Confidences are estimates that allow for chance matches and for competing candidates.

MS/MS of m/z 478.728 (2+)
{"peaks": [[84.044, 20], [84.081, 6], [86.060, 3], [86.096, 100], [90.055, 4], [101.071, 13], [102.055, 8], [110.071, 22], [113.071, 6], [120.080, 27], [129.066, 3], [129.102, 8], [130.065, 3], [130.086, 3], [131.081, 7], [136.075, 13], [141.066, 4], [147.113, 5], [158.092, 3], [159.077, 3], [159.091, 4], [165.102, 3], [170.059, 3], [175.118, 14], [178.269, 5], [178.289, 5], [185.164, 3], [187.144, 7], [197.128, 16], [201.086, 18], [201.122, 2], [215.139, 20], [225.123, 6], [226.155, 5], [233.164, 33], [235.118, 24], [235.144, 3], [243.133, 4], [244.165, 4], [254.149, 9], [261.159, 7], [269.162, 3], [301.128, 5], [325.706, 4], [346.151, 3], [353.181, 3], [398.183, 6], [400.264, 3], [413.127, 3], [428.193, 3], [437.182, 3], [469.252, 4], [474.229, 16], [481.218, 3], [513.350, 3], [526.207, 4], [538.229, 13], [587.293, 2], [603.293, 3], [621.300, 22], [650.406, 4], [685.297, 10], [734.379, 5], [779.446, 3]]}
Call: GTLFTM(ox)DR (85%)
Molecular formula: C40H65N11O14S
Matched intensity: 41%
Cleavages seen: 5 of 7
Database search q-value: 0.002
Protein: Transforming growth factor-beta-induced protein ig-h3 (TGFBI, Q15582)
Taxon: Homo sapiens
Observed mass: 955.441 Da
Order not shown by the fragments: G1-T2, M6-D7
Identified fragments: 86.096 -> imm. L/I; 120.080 -> imm. F; 131.081 -> a2; 141.066 -> b2-H2O; 158.092 -> y1-NH3; 159.077 -> b2; 175.118 -> y1; 244.165 -> a3; 254.149 -> b3-H2O; 437.182 -> y3; 474.229 -> y4-CH4SO; 538.229 -> y4; 621.300 -> y5-CH4SO; 685.297 -> y5; 734.379 -> y6-CH4SO

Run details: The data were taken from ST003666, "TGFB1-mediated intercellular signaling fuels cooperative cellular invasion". The sample was prepared from Homo sapiens. The digestion used trypsin. Tandem mass spectra were obtained on Thermo Orbitrap Fusion Lumos Tribrid by means of HCD fragmentation.